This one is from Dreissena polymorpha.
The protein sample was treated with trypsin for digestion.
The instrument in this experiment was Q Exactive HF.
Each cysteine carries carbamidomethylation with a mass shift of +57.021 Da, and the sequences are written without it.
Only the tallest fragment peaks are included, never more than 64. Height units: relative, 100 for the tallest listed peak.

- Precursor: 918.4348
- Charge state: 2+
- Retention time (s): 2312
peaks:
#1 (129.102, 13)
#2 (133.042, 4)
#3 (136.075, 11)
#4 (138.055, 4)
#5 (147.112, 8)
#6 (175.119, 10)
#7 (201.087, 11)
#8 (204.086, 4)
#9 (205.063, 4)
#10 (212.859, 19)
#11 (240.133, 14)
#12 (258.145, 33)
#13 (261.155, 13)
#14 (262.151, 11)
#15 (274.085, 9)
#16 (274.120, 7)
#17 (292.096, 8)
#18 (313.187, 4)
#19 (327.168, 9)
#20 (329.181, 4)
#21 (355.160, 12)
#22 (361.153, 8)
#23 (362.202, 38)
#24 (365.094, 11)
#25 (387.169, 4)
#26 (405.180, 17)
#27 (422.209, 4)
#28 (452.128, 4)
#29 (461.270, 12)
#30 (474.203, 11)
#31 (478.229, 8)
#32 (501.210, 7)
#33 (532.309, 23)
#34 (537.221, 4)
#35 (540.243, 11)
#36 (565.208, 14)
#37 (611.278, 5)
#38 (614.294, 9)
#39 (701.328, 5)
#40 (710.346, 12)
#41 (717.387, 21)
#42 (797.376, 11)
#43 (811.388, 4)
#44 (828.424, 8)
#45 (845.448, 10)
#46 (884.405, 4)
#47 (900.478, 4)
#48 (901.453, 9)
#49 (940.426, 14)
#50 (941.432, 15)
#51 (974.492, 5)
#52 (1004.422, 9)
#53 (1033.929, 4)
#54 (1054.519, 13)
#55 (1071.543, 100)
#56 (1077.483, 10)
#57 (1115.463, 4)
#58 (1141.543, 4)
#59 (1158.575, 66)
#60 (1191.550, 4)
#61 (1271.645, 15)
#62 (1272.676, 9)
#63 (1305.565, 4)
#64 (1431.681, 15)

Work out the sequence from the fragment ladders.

For the precursor at m/z 918.4348 in charge state 2+, the neutral mass is 1834.855 Da.

y ions, from the C-terminus, starting at water plus a proton (19.018):
y1 147.112: +128.094 = K
y2 261.155: +114.043 = N
y3 362.202: +101.047 = T
y4 461.270: +99.068 = V
y5 532.309: +71.039 = A
y7 717.387: +185.078 = a gap that could be A + N, or G + Q
y8 845.448: +128.061 = Q
y9 974.492: +129.044 = E
y10 1071.543: +97.051 = P
y11 1158.575: +87.032 = S
y12 1271.645: +113.070 = L/I
y13 1431.681: +160.036 = C(+57.02)
From the last y ion to the intact peptide (MH+): 404.18 = an open gap

b series (read from the N-terminus; start 1.007, a proton):
b ion 258.145: +257.138 = a gap that could be E + K, or R + T
b ion 405.180: +147.035 = M(+15.99)
b ion 565.208: +160.028 = C(+57.02)

Reading, N- to C-terminus: [257.138]M(ox)CLSPEQ[185.078]AVTNK (unresolved stretches are given as masses). L is written for L/I.

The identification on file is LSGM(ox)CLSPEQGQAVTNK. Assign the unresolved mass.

Gap 257.138 -> LSG (257.138)
Gap 185.078 -> GQ (185.080)
Total: 1834.855 Da calculated, 1834.855 Da from the precursor.

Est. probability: 99%
Peak assignments: {"129.102": "y1-18", "133.042": "Imm-C(cam)", "147.112": "y1", "205.063": "internal GM(ox)", "240.133": "b3-18", "258.145": "b3", "261.155": "y2", "274.085": "internal SGM(ox)-18", "274.120": "internal CL", "292.096": "internal SGM(ox)", "355.160": "internal PEQ", "361.153": "internal CLS", "362.202": "y3", "365.094": "internal GM(ox)C", "387.169": "b4-18", "405.180": "b4", "452.128": "internal SGM(ox)C", "461.270": "y4", "501.210": "b5-64", "532.309": "y5", "540.243": "internal PEQGQ", "565.208": "b5", "611.278": "internal PEQGQA", "614.294": "b6-64", "701.328": "b7-64", "717.387": "y7", "828.424": "y8-17", "845.448": "y8", "974.492": "y9", "1054.519": "y10-17", "1071.543": "y10", "1141.543": "y11-17", "1158.575": "y11", "1271.645": "y12", "1431.681": "y13"}